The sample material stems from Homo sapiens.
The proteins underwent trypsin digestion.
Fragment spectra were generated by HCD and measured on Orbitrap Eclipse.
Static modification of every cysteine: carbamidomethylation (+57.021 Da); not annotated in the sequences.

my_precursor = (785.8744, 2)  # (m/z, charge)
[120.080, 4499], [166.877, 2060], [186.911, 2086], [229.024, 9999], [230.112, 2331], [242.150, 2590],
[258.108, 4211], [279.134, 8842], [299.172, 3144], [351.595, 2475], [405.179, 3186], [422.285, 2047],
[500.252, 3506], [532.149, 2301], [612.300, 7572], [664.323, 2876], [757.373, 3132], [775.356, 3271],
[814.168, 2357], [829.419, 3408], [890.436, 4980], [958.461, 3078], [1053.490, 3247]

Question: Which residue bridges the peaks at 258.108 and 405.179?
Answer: A difference of 147.071 is observed; it matches phenylalanine (F), residue mass 147.068.

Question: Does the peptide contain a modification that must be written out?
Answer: Modifications to report: none.

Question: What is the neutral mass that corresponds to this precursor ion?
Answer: Take the m/z, subtract 1.00728, multiply what remains by 2, and you get 1569.734 Da.

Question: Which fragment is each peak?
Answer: y2 +PY = 279.134 | y5 +KQE = 664.323 | y7 +PE = 890.436 | y8 +Y = 1053.490 | b2 +QE = 258.108 | b3 +F = 405.179 | y6-H2O = 775.356 | b4-H2O = 500.252 | a2 = 230.112 | PEKQE internal = 612.300 | imm(F) = 120.080

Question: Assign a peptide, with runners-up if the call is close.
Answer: QEFIYPEKQEPY
Conf.: high, 99%
Other candidates: nothing close

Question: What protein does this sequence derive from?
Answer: Arf-GAP with dual PH domain-containing protein 1 (ADAP1, O75689), residues 116 to 127.